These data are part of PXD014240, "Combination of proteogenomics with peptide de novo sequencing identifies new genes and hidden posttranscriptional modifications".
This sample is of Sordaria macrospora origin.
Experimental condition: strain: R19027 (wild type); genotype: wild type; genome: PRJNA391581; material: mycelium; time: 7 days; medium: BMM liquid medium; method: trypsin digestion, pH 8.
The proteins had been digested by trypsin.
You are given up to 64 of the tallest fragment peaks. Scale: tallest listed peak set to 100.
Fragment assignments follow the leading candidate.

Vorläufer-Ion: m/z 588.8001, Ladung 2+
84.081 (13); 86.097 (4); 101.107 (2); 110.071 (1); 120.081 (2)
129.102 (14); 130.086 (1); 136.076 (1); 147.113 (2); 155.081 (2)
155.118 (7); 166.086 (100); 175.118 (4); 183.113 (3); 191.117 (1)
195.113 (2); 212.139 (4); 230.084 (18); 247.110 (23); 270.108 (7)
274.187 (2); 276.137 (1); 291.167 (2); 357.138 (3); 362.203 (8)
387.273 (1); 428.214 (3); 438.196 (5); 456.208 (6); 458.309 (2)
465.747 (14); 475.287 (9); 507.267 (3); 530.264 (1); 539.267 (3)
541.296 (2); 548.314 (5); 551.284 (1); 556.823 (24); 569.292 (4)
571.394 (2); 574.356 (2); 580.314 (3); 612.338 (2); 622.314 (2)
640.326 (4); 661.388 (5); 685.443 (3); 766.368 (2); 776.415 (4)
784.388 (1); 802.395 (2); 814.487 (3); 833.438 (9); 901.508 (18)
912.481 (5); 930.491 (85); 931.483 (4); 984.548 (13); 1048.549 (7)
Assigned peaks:
y(1) +K	147.113
y(3) +GS	291.167
y(4) +A	362.203
y(5) +I	475.287
y(6) +V	574.356
y(7) +S	661.388
y(8) +D	776.415
y(9) +G	833.438
y(10) +P	930.491
y(10)²⁺	465.747
y(11)²⁺ +M(ox)	539.267
b(2) +VM(ox)	247.110
y(1)-H2O	129.102
y(1)-NH3	130.086
y(10)-H2O	912.481
y(11)-CH4SO²⁺	507.267
y(11)-H2O²⁺	530.264
b(2)-CH4SO	183.113
int. PGD	270.108
int. PGDS	357.138
int. PGDSV	456.208
int. PGDSVI	569.292
immonium K-NH3	84.081
immonium L/I	86.097
immonium K	101.107
Best candidate: VM(ox)PGDSVIAGSK
Estimated confidence: 99%
Mods: oxidation on M2; Error: +0.0 ppm; Bonds covered: 10 of 11; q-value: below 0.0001; From protein: Cobalamin-independent methionine synthase MetE C-terminal/archaeal domain-containing protein (SMACR_00024, A0A8S8ZJT1); Protein positions: 109-120; Taxon: Sordaria macrospora; Observed mass: 1175.586 Da